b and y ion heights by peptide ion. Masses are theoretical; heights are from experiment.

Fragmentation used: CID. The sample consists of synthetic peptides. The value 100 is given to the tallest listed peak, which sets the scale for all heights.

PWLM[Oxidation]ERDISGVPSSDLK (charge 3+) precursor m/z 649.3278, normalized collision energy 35
188.12/1 (y3^2+)
260.20/20 (y2)
275.15/1 (y5^2+)
284.14/16 (b2)
323.67/9 (y6^2+)
373.21/3 (y7^2+)
375.22/2 (y3)
397.22/4 (b3)
415.20/4 (b6^2+)
445.23/3 (y9^2+)
462.26/4 (y4)
472.72/26 (b7^2+)
529.26/19 (b8^2+)
544.26/8 (b4)
549.29/5 (y5)
559.29/8 (y11^2+)
572.78/12 (b9^2+)
601.29/30 (b10^2+)
637.34/67 (y12^2+)
650.82/1 (b11^2+)
673.30/9 (b5)
699.35/6 (b12^2+)
701.86/12 (y13^2+)
742.86/5 (b13^2+)
745.41/11 (y7)
775.38/18 (y14^2+)
786.38/5 (b14^2+)
802.43/20 (y8)
829.40/8 (b6)
831.92/100 (y15^2+)
843.89/43 (b15^2+)
889.46/24 (y9)
900.44/12 (b16^2+)
924.96/27 (y16^2+)
944.43/5 (b7)
1002.55/5 (y10)
1057.51/6 (b8)
1117.57/1 (y11)
1144.55/4 (b9)
1201.57/6 (b10)
1273.67/1 (y12)
1300.64/26 (b11)
1402.72/1 (y13)
1686.78/1 (b15)

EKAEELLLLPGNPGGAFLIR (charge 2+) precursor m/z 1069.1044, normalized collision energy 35
329.18/1 (b3)
401.29/1 (y3)
458.22/1 (b4)
501.28/1 (y10^2+)
548.36/1 (y4)
549.81/1 (y11^2+)
587.27/1 (b5)
597.34/1 (b11^2+)
606.35/1 (y12^2+)
619.39/1 (y5)
654.36/1 (b12^2+)
676.41/1 (y6)
700.35/1 (b6)
702.89/1 (b13^2+)
719.43/1 (y14^2+)
731.40/1 (b14^2+)
733.44/1 (y7)
795.43/5 (b16^2+)
813.44/5 (b7)
830.49/12 (y8)
840.50/1 (y16^2+)
868.96/1 (b17^2+)
925.51/1 (b18^2+)
926.52/15 (b8)
940.54/1 (y18^2+)
944.53/2 (y9)
1001.55/4 (y10)
1004.58/2 (y19^2+)
1039.60/47 (b9)
1098.61/100 (y11)
1136.66/1 (b10)
1193.68/1 (b11)
1211.69/36 (y12)
1307.72/5 (b12)
1324.77/16 (y13)
1404.77/1 (b13)
1437.86/6 (y14)
1461.79/1 (b14)
1518.82/1 (b15)
1550.94/2 (y15)
1589.85/1 (b16)
1679.98/1 (y16)
1736.92/1 (b17)
1809.03/1 (y17)
1850.01/1 (b18)
1880.06/1 (y18)
1963.09/1 (b19)

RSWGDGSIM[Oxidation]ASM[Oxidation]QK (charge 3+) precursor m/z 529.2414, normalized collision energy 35
244.12/2 (b4^2+)
244.14/2 (b2)
255.12/1 (y4^2+)
275.17/9 (y2)
290.64/6 (y5^2+)
330.15/1 (b6^2+)
364.16/64 (y6^2+)
373.66/8 (b7^2+)
420.70/24 (y7^2+)
422.21/18 (y3)
430.21/29 (b8^2+)
430.22/29 (b3)
464.22/7 (y8^2+)
487.24/5 (b4)
492.73/10 (y9^2+)
503.72/58 (b9^2+)
509.24/45 (y4)
539.24/13 (b10^2+)
550.24/3 (y10^2+)
578.75/47 (y11^2+)
580.28/79 (y5)
582.76/11 (b11^2+)
602.27/7 (b5)
656.28/24 (b12^2+)
659.29/4 (b6)
715.31/3 (y13^2+)
720.31/19 (b13^2+)
727.31/100 (y6)
746.32/30 (b7)
840.40/3 (y7)
859.41/26 (b8)
984.45/1 (y9)
1006.44/1 (b9)
1077.48/1 (b10)
1164.51/1 (b11)

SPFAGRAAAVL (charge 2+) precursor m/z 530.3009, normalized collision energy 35
185.09/1 (b2)
231.17/8 (y2)
300.70/1 (y6^2+)
302.21/2 (y3)
329.21/1 (y7^2+)
332.16/4 (b3)
344.18/1 (b7^2+)
373.24/1 (y4)
379.70/2 (b8^2+)
403.20/5 (b4)
415.22/21 (b9^2+)
438.26/7 (y9^2+)
444.28/1 (y5)
460.22/1 (b5)
464.75/100 (b10^2+)
486.78/3 (y10^2+)
600.38/1 (y6)
616.32/3 (b6)
657.40/10 (y7)
687.36/2 (b7)
728.44/7 (y8)
758.39/11 (b8)
829.43/30 (b9)
875.51/4 (y9)
928.50/9 (b10)

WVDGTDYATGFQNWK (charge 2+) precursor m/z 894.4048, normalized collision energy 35
286.15/10 (b2)
333.19/8 (y2)
401.18/5 (b3)
447.24/16 (y3)
458.20/1 (b4)
476.24/1 (y8^2+)
559.25/7 (b5)
575.29/25 (y4)
615.28/1 (y10^2+)
665.81/2 (y11^2+)
674.28/23 (b6)
694.32/3 (y12^2+)
722.36/19 (y5)
751.83/16 (y13^2+)
779.38/84 (y6)
801.37/9 (y14^2+)
837.34/20 (b7)
880.43/100 (y7)
908.38/11 (b8)
951.47/87 (y8)
1009.43/19 (b9)
1066.45/5 (b10)
1114.53/62 (y9)
1213.52/14 (b11)
1229.56/49 (y10)
1330.61/11 (y11)
1341.57/12 (b12)
1387.63/33 (y12)
1455.62/12 (b13)
1502.65/85 (y13)
1601.72/2 (y14)
1641.70/8 (b14)

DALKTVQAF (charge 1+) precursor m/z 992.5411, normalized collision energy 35
300.16/1 (b3)
365.18/1 (y3)
428.25/15 (b4)
464.25/2 (y4)
529.30/27 (b5)
565.30/8 (y5)
628.37/41 (b6)
693.39/22 (y6)
756.43/42 (b7)
806.48/12 (y7)
827.46/100 (b8)
877.51/22 (y8)

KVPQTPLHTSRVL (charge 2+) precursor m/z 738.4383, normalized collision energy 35
228.17/1 (b2)
231.17/1 (y2)
325.22/1 (b3)
326.19/1 (b6^2+)
356.71/1 (y6^2+)
387.27/1 (y3)
413.25/1 (y7^2+)
451.27/1 (b8^2+)
453.28/1 (b4)
461.78/1 (y8^2+)
474.30/1 (y4)
501.79/1 (b9^2+)
512.30/2 (y9^2+)
545.31/1 (b10^2+)
554.33/1 (b5)
575.35/3 (y5)
576.33/1 (y10^2+)
623.36/2 (b11^2+)
624.86/100 (y11^2+)
672.89/9 (b12^2+)
674.39/10 (y12^2+)
712.41/2 (y6)
764.47/1 (b7)
825.49/1 (y7)
901.53/1 (b8)
922.55/12 (y8)
1002.57/1 (b9)
1023.59/5 (y9)
1089.61/1 (b10)
1151.65/1 (y10)
1248.71/8 (y11)
1347.77/1 (y12)

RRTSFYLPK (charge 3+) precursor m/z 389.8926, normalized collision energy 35
147.11/2 (y1)
157.11/1 (b2^2+)
179.13/1 (y3^2+)
207.63/1 (b3^2+)
244.17/9 (y2)
251.15/1 (b4^2+)
260.66/1 (y4^2+)
313.21/1 (b2)
324.68/2 (b5^2+)
334.19/1 (y5^2+)
357.25/1 (y3)
377.71/1 (y6^2+)
406.21/23 (b6^2+)
414.26/1 (b3)
428.23/1 (y7^2+)
462.76/100 (b7^2+)
501.29/1 (b4)
506.28/1 (y8^2+)
511.28/5 (b8^2+)
520.31/27 (y4)
648.36/1 (b5)
667.38/1 (y5)
754.41/1 (y6)
811.42/2 (b6)
855.46/1 (y7)
924.51/1 (b7)

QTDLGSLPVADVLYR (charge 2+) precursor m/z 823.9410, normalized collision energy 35
230.11/1 (b2)
338.18/4 (y2)
345.14/2 (b3)
418.24/1 (y7^2+)
451.27/4 (y3)
458.22/3 (b4)
466.76/1 (y8^2+)
515.25/2 (b5)
523.31/1 (y9^2+)
550.33/5 (y4)
595.33/1 (y11^2+)
602.28/3 (b6)
651.87/3 (y12^2+)
665.36/4 (y5)
709.39/1 (y13^2+)
715.36/20 (b7)
736.40/9 (y6)
759.91/1 (y14^2+)
812.41/1 (b8)
835.47/1 (y7)
911.48/2 (b9)
932.52/100 (y8)
982.52/1 (b10)
1045.60/13 (y9)
1097.55/1 (b11)
1132.64/8 (y10)
1189.66/20 (y11)
1196.62/1 (b12)
1302.74/3 (y12)
1309.70/1 (b13)
1417.77/4 (y13)
1472.76/1 (b14)
1518.82/1 (y14)

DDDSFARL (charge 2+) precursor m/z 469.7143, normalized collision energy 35
132.10/1 (y1)
231.06/52 (b2)
288.20/38 (y2)
297.17/3 (y5^2+)
346.09/47 (b3)
354.69/5 (y6^2+)
359.24/91 (y3)
404.17/41 (b7^2+)
412.20/21 (y7^2+)
433.12/59 (b4)
506.31/91 (y4)
580.19/25 (b5)
593.34/74 (y5)
651.23/18 (b6)
708.37/100 (y6)
807.33/67 (b7)
823.39/1 (y7)

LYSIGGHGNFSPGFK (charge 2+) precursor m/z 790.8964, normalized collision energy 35
277.15/7 (b2)
294.18/6 (y2)
351.20/4 (y3)
364.19/12 (b3)
393.20/1 (b8^2+)
448.26/72 (y4)
450.22/1 (b9^2+)
477.27/1 (b4)
495.74/7 (y9^2+)
524.25/4 (y10^2+)
534.29/2 (b5)
535.29/28 (y5)
552.76/22 (y11^2+)
567.27/1 (b11^2+)
591.31/1 (b6)
609.31/34 (y12^2+)
644.31/22 (b13^2+)
652.82/100 (y13^2+)
682.36/14 (y6)
728.37/25 (b7)
734.35/27 (y14^2+)
785.39/1 (b8)
796.40/3 (y7)
853.42/65 (y8)
899.44/11 (b9)
990.48/28 (y9)
1046.51/25 (b10)
1047.50/45 (y10)
1104.52/78 (y11)
1133.54/47 (b11)
1217.61/12 (y12)
1230.59/2 (b12)
1287.61/8 (b13)
1304.64/16 (y13)
1434.68/12 (b14)
1467.70/1 (y14)

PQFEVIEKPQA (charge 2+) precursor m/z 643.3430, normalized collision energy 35
218.11/1 (y2)
226.12/51 (b2)
286.66/1 (y5^2+)
315.17/46 (y3)
343.20/1 (y6^2+)
373.19/25 (b3)
443.26/46 (y4)
457.25/2 (y8^2+)
486.26/1 (b8^2+)
502.23/43 (b4)
530.79/1 (y9^2+)
534.79/4 (b9^2+)
572.30/58 (y5)
594.82/3 (y10^2+)
598.82/14 (b10^2+)
601.30/63 (b5)
685.39/89 (y6)
714.38/41 (b6)
784.46/49 (y7)
843.42/33 (b7)
913.50/34 (y8)
971.52/33 (b8)
1060.57/100 (y9)
1068.57/2 (b9)
1188.63/2 (y10)